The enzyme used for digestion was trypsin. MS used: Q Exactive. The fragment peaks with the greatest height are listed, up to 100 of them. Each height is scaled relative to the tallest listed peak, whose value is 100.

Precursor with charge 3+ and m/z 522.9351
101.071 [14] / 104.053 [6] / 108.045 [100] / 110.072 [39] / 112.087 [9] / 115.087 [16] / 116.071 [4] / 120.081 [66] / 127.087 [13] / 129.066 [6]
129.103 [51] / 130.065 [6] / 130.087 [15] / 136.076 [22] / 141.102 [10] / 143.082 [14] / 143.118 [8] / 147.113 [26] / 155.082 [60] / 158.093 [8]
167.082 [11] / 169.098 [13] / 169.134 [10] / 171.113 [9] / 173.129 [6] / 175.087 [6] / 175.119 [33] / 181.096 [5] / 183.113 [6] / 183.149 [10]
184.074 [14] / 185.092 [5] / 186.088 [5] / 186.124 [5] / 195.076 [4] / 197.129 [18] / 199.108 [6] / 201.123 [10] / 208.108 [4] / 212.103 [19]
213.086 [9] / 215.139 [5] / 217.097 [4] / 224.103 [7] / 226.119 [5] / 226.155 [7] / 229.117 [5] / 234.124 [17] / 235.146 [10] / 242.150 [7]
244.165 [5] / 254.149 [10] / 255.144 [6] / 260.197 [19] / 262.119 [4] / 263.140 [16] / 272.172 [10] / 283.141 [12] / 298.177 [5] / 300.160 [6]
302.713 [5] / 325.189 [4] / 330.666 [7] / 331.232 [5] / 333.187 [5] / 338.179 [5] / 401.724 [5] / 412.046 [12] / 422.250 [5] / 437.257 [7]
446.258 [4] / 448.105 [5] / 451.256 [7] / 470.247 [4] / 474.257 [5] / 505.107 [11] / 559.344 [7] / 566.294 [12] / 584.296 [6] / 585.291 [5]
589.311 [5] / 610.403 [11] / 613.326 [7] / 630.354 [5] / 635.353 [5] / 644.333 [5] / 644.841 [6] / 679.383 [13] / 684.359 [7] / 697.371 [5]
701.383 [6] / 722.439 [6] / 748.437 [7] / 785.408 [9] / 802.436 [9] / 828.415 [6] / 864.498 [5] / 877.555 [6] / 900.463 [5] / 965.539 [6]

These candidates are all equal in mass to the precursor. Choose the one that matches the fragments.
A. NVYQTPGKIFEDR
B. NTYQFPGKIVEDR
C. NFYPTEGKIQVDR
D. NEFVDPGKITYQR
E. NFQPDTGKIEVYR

Choice E (NFQPDTGKIEVYR).

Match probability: 99%
Explained peaks:
Imm-Q	101.071
Imm-R-NH3	112.087
Imm-F	120.081
Imm-Y	136.076
y1-NH3	158.093
y1	175.119
a2	234.124
b2	262.119
y2	338.179
y3	437.257
y4	566.294
y10 2+	589.311
y11-H2O 2+	644.333
y11-NH3 2+	644.841
y5	679.383
y7	864.498
y8	965.539